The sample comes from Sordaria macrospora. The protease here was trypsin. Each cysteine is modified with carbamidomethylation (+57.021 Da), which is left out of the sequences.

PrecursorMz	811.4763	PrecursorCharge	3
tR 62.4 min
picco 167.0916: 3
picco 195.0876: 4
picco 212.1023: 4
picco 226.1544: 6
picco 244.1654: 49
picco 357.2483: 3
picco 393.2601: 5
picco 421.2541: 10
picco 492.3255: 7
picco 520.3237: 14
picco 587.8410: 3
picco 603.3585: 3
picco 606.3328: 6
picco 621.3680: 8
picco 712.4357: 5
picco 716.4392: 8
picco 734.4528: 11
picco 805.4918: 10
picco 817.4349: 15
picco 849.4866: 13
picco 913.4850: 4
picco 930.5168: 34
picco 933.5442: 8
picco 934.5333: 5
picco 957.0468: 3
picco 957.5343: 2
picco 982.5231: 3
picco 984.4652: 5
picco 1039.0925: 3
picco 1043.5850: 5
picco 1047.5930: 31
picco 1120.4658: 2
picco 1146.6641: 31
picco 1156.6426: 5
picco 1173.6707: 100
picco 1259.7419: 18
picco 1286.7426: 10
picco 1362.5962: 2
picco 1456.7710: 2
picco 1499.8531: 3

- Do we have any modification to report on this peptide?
  The answer is no.

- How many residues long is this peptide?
  23 residues in total.

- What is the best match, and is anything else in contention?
  LLGHVTIAQGGVLPNIHQNLLPK
Confidence in the match: 99%

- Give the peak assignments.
  1173.6707 → y10
244.1654 → y2
1047.5930 → b11
1146.6641 → b12
1259.7419 → b13
520.3237 → b5
849.4866 → y7
734.4528 → b7
805.4918 → b8
1286.7426 → y11
421.2541 → b4
716.4392 → b7-H2O
621.3680 → b6
933.5442 → b9
492.3255 → a5
226.1544 → y2-H2O
1156.6426 → y10-NH3
393.2601 → a4
712.4357 → y6
195.0876 → internal GH
212.1023 → internal PN
1499.8531 → y14
603.3585 → b6-H2O
167.0916 → internal GH-CO
957.0468 → y18²⁺
357.2483 → y3

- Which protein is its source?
  Histone H2A (SMACR_08324, A0A8S8ZQ39), residues 99 to 121.

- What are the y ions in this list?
  y2, y3, y6, y7, y10, y11, y14 and y18.

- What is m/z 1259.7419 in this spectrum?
  The identity of the m/z 1259.7419 peak is b13: the first 13 residues (LLGHVTIAQGGVL), charge 1+.

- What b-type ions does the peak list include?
  b4, b5, b6, b7, b8, b9, b11, b12 and b13.